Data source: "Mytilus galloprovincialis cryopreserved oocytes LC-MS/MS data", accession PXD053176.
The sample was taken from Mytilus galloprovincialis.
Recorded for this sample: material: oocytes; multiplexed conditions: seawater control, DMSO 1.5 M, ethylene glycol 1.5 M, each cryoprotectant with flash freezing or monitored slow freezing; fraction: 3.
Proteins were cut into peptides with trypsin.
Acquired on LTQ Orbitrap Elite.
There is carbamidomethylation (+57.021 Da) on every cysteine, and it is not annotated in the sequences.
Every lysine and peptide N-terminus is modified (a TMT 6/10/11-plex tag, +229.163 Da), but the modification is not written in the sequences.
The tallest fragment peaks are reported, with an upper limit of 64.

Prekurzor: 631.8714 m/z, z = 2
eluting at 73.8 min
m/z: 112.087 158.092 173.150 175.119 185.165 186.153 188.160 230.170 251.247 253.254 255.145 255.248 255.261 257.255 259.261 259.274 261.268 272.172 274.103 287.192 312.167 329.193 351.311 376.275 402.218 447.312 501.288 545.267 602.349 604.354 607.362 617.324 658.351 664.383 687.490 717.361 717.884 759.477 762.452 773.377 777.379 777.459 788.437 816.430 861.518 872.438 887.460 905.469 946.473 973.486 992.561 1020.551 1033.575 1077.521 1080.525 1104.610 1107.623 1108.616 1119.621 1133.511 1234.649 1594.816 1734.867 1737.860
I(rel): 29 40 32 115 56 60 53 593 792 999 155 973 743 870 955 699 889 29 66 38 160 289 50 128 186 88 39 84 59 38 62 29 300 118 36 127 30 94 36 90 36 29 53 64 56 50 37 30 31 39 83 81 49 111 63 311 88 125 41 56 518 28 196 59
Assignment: GDVESVAK, probability 90%
PTMs: only the fixed ones
Calculated mass: 1261.7284 Da
Precursor mass error: -0.1 ppm
Bond coverage: 6 of 7
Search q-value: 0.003
Source protein: inositol-phosphate phosphatase (MGAL_10B081357, A0A8B6HK39)
Species: Mytilus galloprovincialis
Measured neutral mass: 1261.728 Da
Peak assignments: 376.275 y1; 447.312 y2; 762.452 y5; 861.518 y6; 287.192 b1; 402.218 b2; 501.288 b3; 717.361 b5; 816.430 b6; 887.460 b7; 788.437 a6; 230.170 whole tag
Probably co-isolated: GKDCTVDISEGPR (3+, m/z 631.34): 175.119 y1; 272.172 y2; 329.193 y3; 545.267 y5; 658.351 y6; 759.477 b3; 773.377 y7; 1020.551 b5; 1119.621 b6; 1234.649 b7